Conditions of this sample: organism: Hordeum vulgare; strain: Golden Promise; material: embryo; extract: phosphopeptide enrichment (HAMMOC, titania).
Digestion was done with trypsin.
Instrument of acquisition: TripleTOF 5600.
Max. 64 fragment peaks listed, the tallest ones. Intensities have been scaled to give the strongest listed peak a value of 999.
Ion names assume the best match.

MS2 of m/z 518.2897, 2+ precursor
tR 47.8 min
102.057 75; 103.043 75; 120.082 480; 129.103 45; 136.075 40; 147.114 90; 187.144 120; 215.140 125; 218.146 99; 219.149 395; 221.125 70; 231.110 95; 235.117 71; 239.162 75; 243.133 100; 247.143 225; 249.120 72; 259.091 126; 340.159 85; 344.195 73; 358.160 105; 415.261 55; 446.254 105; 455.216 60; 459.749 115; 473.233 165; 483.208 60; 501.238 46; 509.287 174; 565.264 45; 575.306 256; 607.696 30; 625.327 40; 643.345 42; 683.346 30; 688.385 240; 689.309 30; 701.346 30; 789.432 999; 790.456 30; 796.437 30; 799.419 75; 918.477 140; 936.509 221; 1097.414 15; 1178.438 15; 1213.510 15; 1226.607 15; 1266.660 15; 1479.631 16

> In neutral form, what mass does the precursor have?
A neutral mass of 1034.565 Da follows from (m/z − 1.00728) × 2.

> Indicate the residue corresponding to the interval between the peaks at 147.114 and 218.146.
For a gap of 71.032, the match is alanine (A), with residue mass 71.037.

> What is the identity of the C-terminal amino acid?
The residue is lysine (K).

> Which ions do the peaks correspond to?
y7 (789.432); immonium F (120.082); a2 (219.149); y5 (575.306); y6 (688.385); b2 (247.143); y8 (936.509); precursor-H2O 2+ (509.287); y8-H2O (918.477); EE internal (259.091); TL internal (215.140); TL-CO internal (187.144); y8-H2O 2+ (459.749); EEV internal (358.160); y4 (446.254); LE internal (243.133); y2 (218.146); FT-H2O internal (231.110); y1 (147.114); FT internal (249.120); FT-CO internal (221.125); y1-H2O (129.103); b6-H2O (701.346)

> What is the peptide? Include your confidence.
* VFTLEEVAK, probability 99%

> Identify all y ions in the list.
y1, y2, y4, y5, y6, y7 and y8.

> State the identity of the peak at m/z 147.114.
The peak at m/z 147.114 is assigned to y1, which represents the last residue (K), charge 1+.

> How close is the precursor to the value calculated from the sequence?
Calc. m/z 518.2897, error 0.0 ppm.

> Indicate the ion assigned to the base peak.
m/z 789.432 represents y7, namely the last 7 residues (TLEEVAK), charge 1+.